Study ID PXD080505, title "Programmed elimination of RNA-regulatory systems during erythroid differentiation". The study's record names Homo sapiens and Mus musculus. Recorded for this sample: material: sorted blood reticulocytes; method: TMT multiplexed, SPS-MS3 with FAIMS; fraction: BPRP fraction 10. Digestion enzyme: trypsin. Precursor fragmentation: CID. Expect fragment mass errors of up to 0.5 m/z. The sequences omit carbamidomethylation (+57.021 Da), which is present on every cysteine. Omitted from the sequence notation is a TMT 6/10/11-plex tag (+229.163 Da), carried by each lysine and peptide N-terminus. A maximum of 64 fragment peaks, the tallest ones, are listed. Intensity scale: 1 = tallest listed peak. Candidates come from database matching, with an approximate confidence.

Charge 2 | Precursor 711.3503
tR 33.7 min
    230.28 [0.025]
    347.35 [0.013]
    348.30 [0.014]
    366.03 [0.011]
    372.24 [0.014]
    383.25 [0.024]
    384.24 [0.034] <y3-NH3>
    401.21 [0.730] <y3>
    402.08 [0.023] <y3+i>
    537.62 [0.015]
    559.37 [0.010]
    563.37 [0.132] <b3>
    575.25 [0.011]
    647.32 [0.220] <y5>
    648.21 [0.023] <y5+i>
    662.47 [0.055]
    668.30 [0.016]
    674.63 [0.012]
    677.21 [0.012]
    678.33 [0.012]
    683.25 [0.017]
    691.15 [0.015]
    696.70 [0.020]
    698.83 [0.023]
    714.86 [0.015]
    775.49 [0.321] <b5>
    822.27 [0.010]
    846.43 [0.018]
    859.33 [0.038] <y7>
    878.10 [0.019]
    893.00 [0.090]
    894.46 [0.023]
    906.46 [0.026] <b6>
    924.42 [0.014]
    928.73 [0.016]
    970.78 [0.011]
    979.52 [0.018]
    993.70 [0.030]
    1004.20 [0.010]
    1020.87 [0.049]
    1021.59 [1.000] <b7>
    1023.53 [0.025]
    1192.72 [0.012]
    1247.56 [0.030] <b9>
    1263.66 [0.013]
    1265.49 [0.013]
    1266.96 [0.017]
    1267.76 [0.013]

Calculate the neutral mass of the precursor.
Taking the proton mass 1.00728 off the m/z and then multiplying by 2 gives 1420.686 Da.

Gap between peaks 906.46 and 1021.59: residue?
Here the gap is 115.13, a match for aspartate (D) with its residue mass of 115.03.

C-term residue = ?
R (arginine).

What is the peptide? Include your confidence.
1. GLYPDMDPER (99%)